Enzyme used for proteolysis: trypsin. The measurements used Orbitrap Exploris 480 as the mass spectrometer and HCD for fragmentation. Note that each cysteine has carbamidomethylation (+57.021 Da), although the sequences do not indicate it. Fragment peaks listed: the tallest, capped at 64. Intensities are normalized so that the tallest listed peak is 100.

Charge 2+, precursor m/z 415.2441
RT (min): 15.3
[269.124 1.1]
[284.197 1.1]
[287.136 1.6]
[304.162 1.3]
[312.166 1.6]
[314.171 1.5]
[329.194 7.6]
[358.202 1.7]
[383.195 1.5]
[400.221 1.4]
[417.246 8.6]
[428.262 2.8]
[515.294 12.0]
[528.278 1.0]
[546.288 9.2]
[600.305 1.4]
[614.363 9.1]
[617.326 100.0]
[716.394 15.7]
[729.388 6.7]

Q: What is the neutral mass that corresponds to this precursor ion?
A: The expression (m/z − 1.00728) × 2 evaluates to 828.474 Da.

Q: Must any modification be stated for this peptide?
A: No reportable modification.

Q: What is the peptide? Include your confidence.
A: LVAEIER (0.99)

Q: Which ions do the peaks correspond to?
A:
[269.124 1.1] ?
[284.197 1.1] b3
[287.136 1.6] y2-NH3
[304.162 1.3] y2
[312.166 1.6] ?
[314.171 1.5] ?
[329.194 7.6] ?
[358.202 1.7] ?
[383.195 1.5] ?
[400.221 1.4] y3-NH3
[417.246 8.6] y3
[428.262 2.8] ?
[515.294 12.0] ?
[528.278 1.0] y4-H2O
[546.288 9.2] y4
[600.305 1.4] y5-NH3
[614.363 9.1] ?
[617.326 100.0] y5
[716.394 15.7] y6
[729.388 6.7] ?
Likely interfering peptide: VDVSVPGR, 2+, precursor 414.73. Ions: b3 314.171, y3 329.194, y4 428.262, y5 515.294, y6 614.363, y7 729.388